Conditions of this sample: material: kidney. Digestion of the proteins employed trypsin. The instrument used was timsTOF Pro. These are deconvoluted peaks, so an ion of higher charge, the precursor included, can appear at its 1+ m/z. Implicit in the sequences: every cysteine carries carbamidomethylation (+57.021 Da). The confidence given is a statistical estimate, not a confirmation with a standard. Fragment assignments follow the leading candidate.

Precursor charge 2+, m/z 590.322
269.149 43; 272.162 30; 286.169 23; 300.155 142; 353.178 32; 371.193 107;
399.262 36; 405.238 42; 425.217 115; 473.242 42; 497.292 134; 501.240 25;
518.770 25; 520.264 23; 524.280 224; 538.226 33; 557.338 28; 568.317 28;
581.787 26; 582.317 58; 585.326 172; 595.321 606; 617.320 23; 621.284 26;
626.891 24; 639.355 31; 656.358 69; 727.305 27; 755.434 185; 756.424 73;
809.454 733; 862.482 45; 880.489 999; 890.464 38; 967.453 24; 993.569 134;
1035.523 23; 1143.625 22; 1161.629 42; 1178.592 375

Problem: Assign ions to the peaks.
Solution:
m/z 880.489: y7
m/z 809.454: y6
m/z 595.321: y5
m/z 524.280: y4
m/z 755.434: b7
m/z 585.326: b5
m/z 300.155: b3
m/z 497.292: y8++
m/z 993.569: y8
m/z 425.217: y3
m/z 371.193: b4
m/z 656.358: b6
m/z 862.482: y7-H2O
m/z 399.262: int LAK(hib)
m/z 353.178: b4-H2O
m/z 272.162: a3

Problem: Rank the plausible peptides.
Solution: DALAK(hib)AVYSR
ID confidence: 0.90

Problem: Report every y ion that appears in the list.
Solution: y3, y4, y5, y6, y7 and y8.